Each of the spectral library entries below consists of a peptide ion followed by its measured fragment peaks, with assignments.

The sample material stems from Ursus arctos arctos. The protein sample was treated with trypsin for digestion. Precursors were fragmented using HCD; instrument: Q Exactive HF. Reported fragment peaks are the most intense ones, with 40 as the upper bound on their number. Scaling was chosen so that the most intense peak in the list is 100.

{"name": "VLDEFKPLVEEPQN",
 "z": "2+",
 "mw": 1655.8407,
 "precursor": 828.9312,
 "peaks": [[1299.688, 23, "b11"], [1202.669, 11], [1170.646, 10, "b10"], [1088.589, 10], [1041.604, 13, "b9"], [1030.556, 9], [942.534, 9, "b8"], [900.519, 8], [843.458, 10], [696.398, 22], [604.301, 14, "b5"], [576.306, 11, "a5"], [568.298, 24, "internal PLVEE"], [505.236, 9], [491.216, 8], [457.231, 15, "b4"], [439.260, 11, "internal PLVE"], [438.310, 9, "internal KPLV"], [392.146, 14, "internal DEF"], [358.173, 100, "y3"], [343.199, 11], [341.147, 85, "y3-NH3"], [337.151, 11], [328.188, 15, "b3"], [324.120, 9], [310.214, 11, "internal PLV"], [276.172, 10, "internal FK"], [261.120, 12, "y2"], [245.077, 12, "internal DE"], [244.094, 14, "y2-NH3"], [243.110, 10, "y2-H2O"], [230.115, 20], [226.120, 82, "internal PQ"], [213.161, 16, "b2"], [211.145, 9, "internal PL"], [209.093, 9], [198.125, 15, "internal PQ-CO"], [185.166, 33, "a2"], [129.103, 16], [115.087, 17]]}
Match probability: 99%

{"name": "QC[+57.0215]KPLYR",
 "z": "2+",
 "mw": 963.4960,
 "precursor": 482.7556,
 "peaks": [[836.450, 3, "y6"], [747.397, 3], [676.414, 24, "y5"], [600.328, 2], [548.319, 100, "y4"], [531.293, 6, "y4-NH3"], [474.743, 8], [473.750, 71, "precursor-H2O²⁺"], [465.732, 4], [465.237, 4], [451.267, 6, "y3"], [418.726, 2, "y6²⁺"], [399.180, 6, "b3-H2O"], [374.206, 3, "internal PLY"], [372.696, 3], [338.710, 3, "y5²⁺"], [338.182, 7, "y2"], [321.155, 5, "y2-NH3"], [289.133, 4, "internal C[+57.0215]K"], [289.096, 3, "b2"], [272.068, 3, "b2-NH3"], [271.086, 13, "b2-H2O"], [244.073, 5], [243.091, 19], [217.082, 3], [211.144, 3, "internal PL"], [189.087, 4], [180.077, 4], [175.119, 19, "y1"], [146.092, 6], [136.076, 2, "immonium Y"], [129.102, 74], [129.066, 11], [128.082, 3], [120.081, 3], [101.071, 5, "a1"], [84.081, 13, "immonium K-NH3"], [84.045, 4, "immonium Q-NH3"], [83.061, 3], [70.066, 4, "immonium P"]]}
Match probability: 99%

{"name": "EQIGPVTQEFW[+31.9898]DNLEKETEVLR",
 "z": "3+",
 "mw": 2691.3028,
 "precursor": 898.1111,
 "peaks": [[1839.888, 27, "y14"], [1710.844, 34, "y13"], [1563.773, 20, "y12"], [1546.744, 22, "y12-NH3"], [1345.703, 19, "y11"], [1230.672, 41, "y10"], [1218.615, 27], [1218.124, 16, "y20²⁺"], [1161.577, 64, "y19²⁺"], [1153.563, 16], [1153.077, 14], [1134.047, 28], [1133.064, 45, "y18²⁺"], [1116.632, 16, "y9"], [1084.530, 12, "y17²⁺"], [1034.999, 100, "y16²⁺"], [1026.494, 15, "y16-NH3²⁺"], [1003.547, 39, "y8"], [984.475, 25, "y15²⁺"], [975.967, 28, "y15-NH3²⁺"], [975.473, 14, "y15-H2O²⁺"], [920.447, 34, "y14²⁺"], [874.502, 43, "y7"], [855.926, 27, "y13²⁺"], [755.712, 13], [746.408, 37, "y6"], [617.365, 30, "y5"], [410.204, 22, "b4-H2O"], [387.274, 16, "y3"], [359.157, 13, "internal TQE"], [353.183, 22, "b3-H2O"], [325.188, 20], [258.109, 97, "b2"], [254.150, 17, "internal GPV"], [241.080, 17, "b2-NH3"], [240.099, 72, "b2-H2O"], [230.115, 21, "a2"], [226.156, 14], [212.104, 16], [197.129, 14, "internal PV"]]}
Match probability: 90%